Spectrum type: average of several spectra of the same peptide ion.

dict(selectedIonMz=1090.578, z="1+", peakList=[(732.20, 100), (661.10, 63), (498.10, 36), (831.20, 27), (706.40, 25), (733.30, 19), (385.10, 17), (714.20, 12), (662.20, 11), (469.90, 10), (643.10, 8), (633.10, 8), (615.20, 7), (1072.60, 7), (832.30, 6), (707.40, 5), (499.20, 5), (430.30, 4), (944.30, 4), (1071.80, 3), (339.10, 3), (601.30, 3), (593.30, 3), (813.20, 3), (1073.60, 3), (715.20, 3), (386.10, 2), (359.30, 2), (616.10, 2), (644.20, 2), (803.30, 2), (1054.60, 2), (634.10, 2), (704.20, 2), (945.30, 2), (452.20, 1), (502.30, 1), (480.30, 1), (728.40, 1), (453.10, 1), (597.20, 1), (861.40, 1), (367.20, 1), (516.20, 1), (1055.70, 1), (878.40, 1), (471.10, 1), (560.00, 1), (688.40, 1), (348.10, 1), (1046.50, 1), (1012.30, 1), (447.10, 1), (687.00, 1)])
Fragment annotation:
- 732.20: b7
- 661.10: b6
- 498.10: b5
- 831.20: b8
- 706.40: y6
- 733.30: b7 13C
- 385.10: b4
- 714.20: b7-H2O
- 662.20: b6 13C
- 643.10: b6-H2O
- 832.30: b8 13C
- 707.40: y6 13C
- 499.20: b5 13C
- 593.30: y5
- 715.20: b7-H2O 13C
- 386.10: b4 13C
- 644.20: b6-H2O 13C
Leading candidate: Q[-17.0265]TGDLYAVLK [very high, 99%]
Modifications: cyclisation to pyroglutamate on Q1
Matched intensity: 79%
Bonds covered: 5 of 9
Protein: Curved DNA-binding protein (cbpA, P36659)
Taxon: Escherichia coli
Residues whose order the peaks leave open: Q1-D4, L9-K10

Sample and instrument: Sample origin: Escherichia coli. Peptide fragmentation: CID. The fragment scans are low resolution (about ±0.5 m/z).